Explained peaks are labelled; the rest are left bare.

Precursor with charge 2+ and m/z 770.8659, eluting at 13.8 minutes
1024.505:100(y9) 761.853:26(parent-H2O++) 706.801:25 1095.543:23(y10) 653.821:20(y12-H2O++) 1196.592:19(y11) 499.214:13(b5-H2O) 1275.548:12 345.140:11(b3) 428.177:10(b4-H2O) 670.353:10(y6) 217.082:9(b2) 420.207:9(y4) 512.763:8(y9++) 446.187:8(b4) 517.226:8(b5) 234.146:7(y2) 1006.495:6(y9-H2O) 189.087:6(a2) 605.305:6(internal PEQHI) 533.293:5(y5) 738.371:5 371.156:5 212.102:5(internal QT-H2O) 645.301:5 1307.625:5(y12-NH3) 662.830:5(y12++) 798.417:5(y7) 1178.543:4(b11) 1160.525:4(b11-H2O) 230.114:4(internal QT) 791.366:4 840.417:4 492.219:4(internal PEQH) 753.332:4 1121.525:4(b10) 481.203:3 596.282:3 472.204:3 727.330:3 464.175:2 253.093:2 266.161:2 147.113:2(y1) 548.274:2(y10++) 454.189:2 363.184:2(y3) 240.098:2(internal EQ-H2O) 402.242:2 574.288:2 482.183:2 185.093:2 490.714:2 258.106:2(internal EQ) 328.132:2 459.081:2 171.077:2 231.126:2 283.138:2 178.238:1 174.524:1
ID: SEQTAPEQHIGESK
Est. probability: 99%
Chemical formula: C63H101N19O26
Theoretical neutral mass: 1539.7165 Da
Precursor error: +0.5 ppm
Explained intensity: 77%

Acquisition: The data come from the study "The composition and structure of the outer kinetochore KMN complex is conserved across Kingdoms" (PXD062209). The biological source of the sample is Arabidopsis thaliana. Conditions of this sample: material: cell suspension culture; extract: GSrhino affinity purification, on-bead digest. Digestion enzyme: trypsin. Spectra were acquired on Q Exactive.